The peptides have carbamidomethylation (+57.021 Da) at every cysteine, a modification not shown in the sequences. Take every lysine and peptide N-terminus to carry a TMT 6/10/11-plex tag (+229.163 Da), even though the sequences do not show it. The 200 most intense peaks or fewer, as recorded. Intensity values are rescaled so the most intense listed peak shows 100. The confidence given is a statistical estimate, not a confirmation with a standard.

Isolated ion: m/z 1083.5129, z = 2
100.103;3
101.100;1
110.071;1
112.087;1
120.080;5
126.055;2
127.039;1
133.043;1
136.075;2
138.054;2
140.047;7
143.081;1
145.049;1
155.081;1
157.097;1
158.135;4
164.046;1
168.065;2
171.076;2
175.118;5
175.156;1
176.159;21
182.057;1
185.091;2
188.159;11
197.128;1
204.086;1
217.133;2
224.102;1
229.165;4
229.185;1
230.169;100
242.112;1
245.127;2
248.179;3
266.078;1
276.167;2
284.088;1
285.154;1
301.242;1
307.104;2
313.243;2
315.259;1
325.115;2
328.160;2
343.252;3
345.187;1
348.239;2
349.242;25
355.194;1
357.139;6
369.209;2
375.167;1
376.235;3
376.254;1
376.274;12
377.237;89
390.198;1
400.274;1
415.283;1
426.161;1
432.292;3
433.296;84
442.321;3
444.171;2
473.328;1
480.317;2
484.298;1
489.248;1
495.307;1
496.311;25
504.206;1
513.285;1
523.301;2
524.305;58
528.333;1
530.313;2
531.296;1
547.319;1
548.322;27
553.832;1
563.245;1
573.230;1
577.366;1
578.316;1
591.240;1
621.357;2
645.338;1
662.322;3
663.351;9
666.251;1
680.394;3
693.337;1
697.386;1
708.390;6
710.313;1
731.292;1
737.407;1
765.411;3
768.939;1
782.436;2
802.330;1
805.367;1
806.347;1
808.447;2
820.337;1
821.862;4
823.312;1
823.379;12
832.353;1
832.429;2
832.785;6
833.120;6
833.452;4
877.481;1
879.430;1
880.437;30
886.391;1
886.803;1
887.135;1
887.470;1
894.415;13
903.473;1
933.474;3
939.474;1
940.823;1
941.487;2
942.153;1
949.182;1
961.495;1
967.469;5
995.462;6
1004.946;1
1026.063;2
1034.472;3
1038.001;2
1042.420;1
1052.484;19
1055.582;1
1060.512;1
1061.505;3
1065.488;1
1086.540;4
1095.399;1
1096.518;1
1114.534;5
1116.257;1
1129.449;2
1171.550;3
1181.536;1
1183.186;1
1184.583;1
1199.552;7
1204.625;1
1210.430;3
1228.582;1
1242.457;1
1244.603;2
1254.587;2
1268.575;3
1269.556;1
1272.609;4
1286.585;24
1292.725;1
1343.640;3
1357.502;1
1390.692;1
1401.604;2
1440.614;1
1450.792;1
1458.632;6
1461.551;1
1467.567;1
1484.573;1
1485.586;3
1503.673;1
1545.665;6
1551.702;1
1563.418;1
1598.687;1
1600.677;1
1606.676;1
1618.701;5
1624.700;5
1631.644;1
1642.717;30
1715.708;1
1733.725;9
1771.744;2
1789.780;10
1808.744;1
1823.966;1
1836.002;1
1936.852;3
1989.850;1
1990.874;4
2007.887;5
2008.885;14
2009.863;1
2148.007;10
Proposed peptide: FFPSGDSFGTACDDGK (0.99)
Modified residues: only the fixed ones
Elemental formula: C90[13C]8H142N20[15N]2O31S
Backbone bonds with an ion: 15 of 15
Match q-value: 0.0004
Protein match: Uncharacterized protein (NEMVEDRAFT_v1g244849, A7SF63)
Organism: Nematostella vectensis
Measured neutral mass: 2165.011 Da
Order not shown by the fragments: none
Peak assignments:
mz,ion
230.169,whole tag
377.237,b1
433.296,y2
524.305,b2
880.437,b6
1642.717,y14
548.322,y3
349.242,a1
496.311,a2
1286.585,y10
1052.484,y8
894.415,y6
376.274,y1
823.379,y5
1789.780,y15
1733.725,b14
663.351,y4
1199.552,y9
1458.632,y12
357.139,int. PSGD
995.462,y7
708.390,b4
1545.665,y13
967.469,b7
1618.701,b13
1114.534,b8
1624.700,y14-H2O
120.080,imm(F)
1272.609,b10
1086.540,a8
821.862,y14(2+)
1171.550,b9
765.411,b5
1343.640,b11
1034.472,y8-H2O
680.394,a4
1268.575,y10-H2O
1401.604,y11
621.357,b3
1244.603,a10
530.313,y3-H2O
217.133,int. FP-CO
1254.587,b10-H2O
185.091,int. PS
245.127,int. FP
444.171,int. PSGDS
939.474,a7
806.347,y5-NH3
591.240,int. PSGDSF
242.112,int. PSG
133.043,imm(C(cam))
1096.518,b8-H2O
157.097,int. PS-CO
1181.536,y9-H2O
415.283,y2-H2O
1715.708,b14-H2O
1503.673,b12
805.367,y5-H2O
1600.677,b13-H2O
645.338,y4-H2O
531.296,y3-NH3
886.391,y15-H2O(2+)
1269.556,y10-NH3
1440.614,y12-H2O
224.102,int. PSG-H2O

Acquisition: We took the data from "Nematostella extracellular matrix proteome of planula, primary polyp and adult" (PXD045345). Organism(s): Nematostella vectensis. Sample conditions: material: decellularized mesoglea (extracellular matrix). Proteolytic enzyme: trypsin. Tandem mass spectra were obtained on Q Exactive.